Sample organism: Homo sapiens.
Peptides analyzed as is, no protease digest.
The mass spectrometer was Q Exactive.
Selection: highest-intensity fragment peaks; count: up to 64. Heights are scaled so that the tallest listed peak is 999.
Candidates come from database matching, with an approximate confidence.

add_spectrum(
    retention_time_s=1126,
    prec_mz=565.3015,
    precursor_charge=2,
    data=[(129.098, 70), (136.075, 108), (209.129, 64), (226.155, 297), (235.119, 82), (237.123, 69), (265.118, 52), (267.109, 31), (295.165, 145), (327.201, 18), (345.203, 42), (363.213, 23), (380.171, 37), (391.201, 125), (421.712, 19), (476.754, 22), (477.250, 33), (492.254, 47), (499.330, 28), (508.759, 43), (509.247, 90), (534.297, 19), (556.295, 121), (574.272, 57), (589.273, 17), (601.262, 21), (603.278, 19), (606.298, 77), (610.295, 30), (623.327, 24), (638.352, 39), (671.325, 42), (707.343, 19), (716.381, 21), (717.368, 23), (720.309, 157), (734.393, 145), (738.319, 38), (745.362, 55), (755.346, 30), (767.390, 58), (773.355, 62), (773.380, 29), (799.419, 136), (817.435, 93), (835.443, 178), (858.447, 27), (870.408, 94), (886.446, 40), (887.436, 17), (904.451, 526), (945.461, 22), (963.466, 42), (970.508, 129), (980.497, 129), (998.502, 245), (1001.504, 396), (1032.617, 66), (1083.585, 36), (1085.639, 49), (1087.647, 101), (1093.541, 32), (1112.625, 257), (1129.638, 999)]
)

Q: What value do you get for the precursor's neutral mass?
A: 1128.588 Da; that is (m/z − 1.00728) times 2.

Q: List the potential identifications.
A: {"KPHENKTYL": "almost certain, 99%"}

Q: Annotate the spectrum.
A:
- 295.17: y2
- 638.35: y5
- 767.39: y6
- 904.45: y7
- 1001.50: y8
- 226.16: b2
- 363.21: b3
- 492.25: b4
- 606.30: b5
- 734.39: b6
- 835.44: b7
- 998.50: b8
- 886.45: y7-H2O
- 209.13: b2-NH3
- 345.20: b3-H2O
- 589.27: b5-NH3
- 716.38: b6-H2O
- 717.37: b6-NH3
- 817.44: b7-H2O
- 980.50: b8-H2O
- 970.51: a8
- 556.30: prec-H2O(2+)
- 235.12: PH internal
- 237.12: TY-CO internal
- 265.12: TY internal
- 267.11: HE internal
- 509.25: HENK internal
- 707.34: PHENKT internal
- 136.08: Imm-Y

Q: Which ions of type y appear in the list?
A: y2, y5, y6, y7 and y8.